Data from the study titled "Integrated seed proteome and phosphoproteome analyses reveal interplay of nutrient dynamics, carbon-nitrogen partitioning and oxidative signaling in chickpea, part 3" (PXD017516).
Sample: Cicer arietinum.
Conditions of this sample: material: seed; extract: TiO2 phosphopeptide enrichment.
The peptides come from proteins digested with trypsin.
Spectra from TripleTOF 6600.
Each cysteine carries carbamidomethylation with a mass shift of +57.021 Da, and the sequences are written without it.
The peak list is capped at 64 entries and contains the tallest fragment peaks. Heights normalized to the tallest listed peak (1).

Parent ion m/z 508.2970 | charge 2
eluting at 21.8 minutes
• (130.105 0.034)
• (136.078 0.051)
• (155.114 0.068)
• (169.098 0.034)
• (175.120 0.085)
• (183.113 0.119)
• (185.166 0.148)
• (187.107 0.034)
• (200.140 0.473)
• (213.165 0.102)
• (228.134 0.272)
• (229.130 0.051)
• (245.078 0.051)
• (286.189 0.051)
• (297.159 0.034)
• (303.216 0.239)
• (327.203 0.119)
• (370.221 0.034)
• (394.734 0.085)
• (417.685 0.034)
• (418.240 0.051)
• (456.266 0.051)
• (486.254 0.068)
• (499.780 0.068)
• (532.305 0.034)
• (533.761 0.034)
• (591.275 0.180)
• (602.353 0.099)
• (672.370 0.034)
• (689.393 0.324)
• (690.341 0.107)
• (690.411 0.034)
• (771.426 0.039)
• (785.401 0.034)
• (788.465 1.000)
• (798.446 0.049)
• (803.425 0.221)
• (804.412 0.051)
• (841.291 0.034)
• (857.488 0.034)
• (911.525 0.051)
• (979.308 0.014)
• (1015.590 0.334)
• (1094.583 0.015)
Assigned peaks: 175.120 y1+ +R, 303.216 y2+ +K, 418.240 y3+ +D, 602.353 y5+ +AL, 689.393 y6+ +S, 788.465 y7+ +V, 394.734 y7++, 228.134 b2+ +NI, 327.203 b3+ +V, 286.189 y2-NH3+, 672.370 y6-NH3+, 771.426 y7-NH3+, 200.140 a2+, 499.780 prec-NH3++, 1015.590 prec+, 169.098 VS-H2O internal, 187.107 VS internal
Hits: {"NIVSALDKR": "near certain, 99%"}
Modifications: none | Explained intensity: 66% | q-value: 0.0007 | Protein match: Sucrose-binding protein-like (LOC101499776, A0A1S2XVJ8) | Organism: Cicer arietinum | Order taken from the database: N1-I2, A5-L6